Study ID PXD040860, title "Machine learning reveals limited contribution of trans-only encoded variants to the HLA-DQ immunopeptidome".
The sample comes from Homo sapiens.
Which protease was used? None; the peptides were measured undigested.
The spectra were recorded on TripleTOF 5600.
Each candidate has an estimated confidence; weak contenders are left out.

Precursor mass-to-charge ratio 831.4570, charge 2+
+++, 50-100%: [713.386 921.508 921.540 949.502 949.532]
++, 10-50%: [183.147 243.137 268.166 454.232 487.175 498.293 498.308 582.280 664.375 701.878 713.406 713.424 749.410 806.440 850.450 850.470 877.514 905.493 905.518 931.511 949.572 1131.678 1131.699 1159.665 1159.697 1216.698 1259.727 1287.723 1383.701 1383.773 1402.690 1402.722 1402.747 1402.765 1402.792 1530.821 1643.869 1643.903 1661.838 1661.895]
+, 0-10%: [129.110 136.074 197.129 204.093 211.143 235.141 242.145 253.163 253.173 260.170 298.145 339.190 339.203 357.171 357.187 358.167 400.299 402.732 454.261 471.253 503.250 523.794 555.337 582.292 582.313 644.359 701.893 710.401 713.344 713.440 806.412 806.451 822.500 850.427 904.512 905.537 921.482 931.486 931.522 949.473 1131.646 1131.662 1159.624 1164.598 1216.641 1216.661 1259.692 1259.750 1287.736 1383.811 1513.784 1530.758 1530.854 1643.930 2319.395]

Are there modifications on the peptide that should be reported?
No modification to report.

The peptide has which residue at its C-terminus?
Leucine or isoleucine [L/I].

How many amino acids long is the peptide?
Length: 16 residues.

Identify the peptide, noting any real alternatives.
#1 IRLDGHGTVPLGADQI, 0.99

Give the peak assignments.
  503.25 y5
  713.39 y7
  1164.60 y12
  498.31 b4
  555.34 b5
  749.41 b7
  850.45 b8
  949.53 b9
  523.79 b10++
  1159.67 b11
  1216.70 b12
  1287.72 b13
  644.36 b13++
  1402.75 b14
  701.88 b14++
  1530.82 b15
  243.14 y2-NH3
  357.17 y3-H2O
  358.17 y3-NH3
  253.16 b2-NH3
  931.51 b9-H2O
  1513.78 b15-NH3
  1259.73 a13
  268.17 PLG internal
  339.20 PLGA internal
  454.23 PLGAD internal
  582.29 PLGADQ internal

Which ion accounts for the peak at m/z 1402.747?
Ion: b14. m/z: 1402.747. Corresponds to the first 14 residues (IRLDGHGTVPLGAD), charge 1+.

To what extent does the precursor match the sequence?
Compared with the calculated m/z (831.4521), the error amounts to +5.9 ppm.

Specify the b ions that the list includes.
b4, b5, b7, b8, b9, b10, b11, b12, b13, b14 and b15.